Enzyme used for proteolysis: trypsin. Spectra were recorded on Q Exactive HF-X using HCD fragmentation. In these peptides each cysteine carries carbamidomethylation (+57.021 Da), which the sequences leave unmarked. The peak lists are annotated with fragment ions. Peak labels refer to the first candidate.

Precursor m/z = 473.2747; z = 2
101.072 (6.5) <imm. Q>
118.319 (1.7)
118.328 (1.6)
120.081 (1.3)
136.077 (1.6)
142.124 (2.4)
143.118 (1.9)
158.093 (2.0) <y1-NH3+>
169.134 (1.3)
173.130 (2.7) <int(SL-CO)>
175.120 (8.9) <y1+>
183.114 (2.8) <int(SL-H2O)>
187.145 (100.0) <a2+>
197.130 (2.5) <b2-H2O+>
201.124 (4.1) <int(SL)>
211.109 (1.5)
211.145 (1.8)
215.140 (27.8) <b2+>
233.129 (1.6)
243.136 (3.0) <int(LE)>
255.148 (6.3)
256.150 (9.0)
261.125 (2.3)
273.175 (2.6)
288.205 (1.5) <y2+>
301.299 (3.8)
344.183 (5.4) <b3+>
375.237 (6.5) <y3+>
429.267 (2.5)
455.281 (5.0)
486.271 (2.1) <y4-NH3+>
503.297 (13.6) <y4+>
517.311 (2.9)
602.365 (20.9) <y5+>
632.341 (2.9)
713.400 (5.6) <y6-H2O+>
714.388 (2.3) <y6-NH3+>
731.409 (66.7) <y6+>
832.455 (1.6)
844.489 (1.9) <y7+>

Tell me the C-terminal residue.
The residue is arginine (R).

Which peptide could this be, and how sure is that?
TLEVQSLR
ID confidence: 99%